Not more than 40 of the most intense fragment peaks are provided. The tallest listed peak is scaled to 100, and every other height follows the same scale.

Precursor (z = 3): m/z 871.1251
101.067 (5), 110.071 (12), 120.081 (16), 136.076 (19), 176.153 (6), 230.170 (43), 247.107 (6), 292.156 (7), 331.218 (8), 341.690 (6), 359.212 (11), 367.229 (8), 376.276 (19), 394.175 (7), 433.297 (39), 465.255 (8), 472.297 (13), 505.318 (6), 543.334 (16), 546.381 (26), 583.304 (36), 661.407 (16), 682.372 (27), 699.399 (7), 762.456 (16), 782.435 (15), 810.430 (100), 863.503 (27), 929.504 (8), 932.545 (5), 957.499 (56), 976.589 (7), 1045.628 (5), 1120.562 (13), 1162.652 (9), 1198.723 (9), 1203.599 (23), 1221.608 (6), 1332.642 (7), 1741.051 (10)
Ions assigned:
810.430 b5
957.499 b6
230.170 tag ion
433.297 y2
583.304 b3
863.503 y6
682.372 b4
546.381 y3
1203.599 b8-H2O
376.276 y1
136.076 imm Y
762.456 y5
661.407 y4
120.081 imm F
782.435 a5
1120.562 b7
110.071 imm H
1162.652 y9
367.229 b1
929.504 a6
976.589 y7
292.156 b3++
1332.642 b9-H2O
341.690 b4++
1221.608 b8
Putative peptide: [TMT6plex]-HTDVQFYTEVGEITTDLGK[TMT6plex] - 0.99
Theoretical neutral mass: 2610.3583 Da
Precursor mass error: -1.8 ppm
Backbone bonds with an ion: 15 of 18
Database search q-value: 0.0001
Observed mass: 2610.353 Da

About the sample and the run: Organism: Homo sapiens. The digesting enzyme was trypsin. The experiment used Q Exactive as its mass spectrometer.